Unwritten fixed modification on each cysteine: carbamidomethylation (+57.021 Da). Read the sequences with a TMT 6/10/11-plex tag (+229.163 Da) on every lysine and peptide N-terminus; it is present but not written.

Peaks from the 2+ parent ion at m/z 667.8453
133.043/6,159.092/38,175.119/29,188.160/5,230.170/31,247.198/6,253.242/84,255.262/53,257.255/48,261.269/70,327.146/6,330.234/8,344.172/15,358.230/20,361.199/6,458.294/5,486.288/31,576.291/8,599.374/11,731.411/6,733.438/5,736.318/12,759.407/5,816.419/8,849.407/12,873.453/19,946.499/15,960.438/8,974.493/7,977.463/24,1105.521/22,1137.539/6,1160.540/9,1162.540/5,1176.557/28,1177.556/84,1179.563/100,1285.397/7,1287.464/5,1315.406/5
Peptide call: QQICGGTWR
Conf.: almost certain, 99%
Modifications: only the fixed ones
Mass error: -0.3 ppm
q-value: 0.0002
Precursor neutral mass: 1333.676 Da
Order not shown by the fragments: none
Fragment assignments:
  133.043 imm. C(cam)
  159.092 imm. W
  175.119 y1
  230.170 tag ion
  330.234 a1
  344.172 y2-NH3
  358.230 b1
  361.199 y2
  458.294 a2
  486.288 b2
  576.291 y5
  599.374 b3
  731.411 a4
  736.318 y6
  759.407 b4
  816.419 b5
  849.407 y7
  873.453 b6
  946.499 a7
  960.438 y8-NH3
  974.493 b7
  977.463 y8

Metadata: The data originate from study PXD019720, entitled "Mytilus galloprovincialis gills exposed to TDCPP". The sample was taken from Mytilus galloprovincialis. Sample conditions: run type: fraction series; material: gills; mixed conditions: control, solvent control (acetone) and TDCPP 10 µg/L at 7 and 28 days; extract: high pH reversed-phase peptide fraction; fraction: fraction 6. The enzyme used for digestion was trypsin. Spectrometer: LTQ Orbitrap Elite.